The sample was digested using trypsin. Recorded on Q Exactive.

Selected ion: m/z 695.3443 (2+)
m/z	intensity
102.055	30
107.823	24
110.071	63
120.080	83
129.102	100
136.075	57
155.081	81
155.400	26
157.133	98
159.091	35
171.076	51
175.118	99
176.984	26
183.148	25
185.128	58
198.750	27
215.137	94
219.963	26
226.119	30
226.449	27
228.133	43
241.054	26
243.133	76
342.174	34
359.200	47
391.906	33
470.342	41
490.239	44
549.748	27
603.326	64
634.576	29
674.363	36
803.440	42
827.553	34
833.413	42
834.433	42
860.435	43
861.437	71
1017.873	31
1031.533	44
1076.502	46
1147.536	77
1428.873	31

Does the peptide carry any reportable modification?
Negative.

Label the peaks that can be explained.
y1 (175.118), y3 (359.200), y4 (490.239), y5 (603.326), y10 (1076.502), y11 (1147.536), b2 (243.133), y3-17 (342.174), a2 (215.137), imm E (102.055)

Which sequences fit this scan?
1. IEAGADMVLMPSR (secure)

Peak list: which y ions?
y1, y3, y4, y5, y10 and y11.

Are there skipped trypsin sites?
No site was missed.

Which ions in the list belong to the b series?
b2.